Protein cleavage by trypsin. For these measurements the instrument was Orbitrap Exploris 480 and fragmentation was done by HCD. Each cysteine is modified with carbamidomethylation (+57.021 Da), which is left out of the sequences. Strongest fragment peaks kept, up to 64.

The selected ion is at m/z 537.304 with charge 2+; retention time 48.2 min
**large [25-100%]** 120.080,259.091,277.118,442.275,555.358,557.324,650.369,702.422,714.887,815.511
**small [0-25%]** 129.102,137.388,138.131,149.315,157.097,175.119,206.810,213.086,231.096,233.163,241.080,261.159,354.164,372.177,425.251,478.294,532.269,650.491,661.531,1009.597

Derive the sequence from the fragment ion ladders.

The 2+ precursor at m/z 537.304 corresponds to a neutral mass of 1072.593 Da.

y ladder from the C-terminus, baseline water + proton = 19.018:
y1 175.119: +156.101 = R
y 442.275: +267.156 = an unread stretch
y 555.358: +113.083 = L/I
y 702.422: +147.064 = F
y 815.511: +113.089 = L/I
Last y ion to whole peptide (MH+): 258.09 = a gap consistent with E + E

b series, reading in from the N-terminus, initial value a proton (1.007):
b2 259.091: +258.084 = a gap consistent with E + E
b3 372.177: +113.086 = L/I

Putting the steps together: {258.084}LFL{267.156}R. This is not a full sequence. L = Leu or Ile.

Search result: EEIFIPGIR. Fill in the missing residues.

EE weighs 258.085, for the gap of 258.084.
PGI weighs 267.158, for the gap of 267.156.
Total: 1072.592 Da calculated, 1072.593 Da from the precursor.

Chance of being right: 0.99
Assigned peaks:
120.08 imm. F
175.12 y1
231.10 a2
233.16 internal IF-CO
241.08 b2-H2O
259.09 b2
261.16 internal IF
354.16 b3-H2O
372.18 b3
425.25 y4-NH3
442.28 y4
555.36 y5
702.42 y6
815.51 y7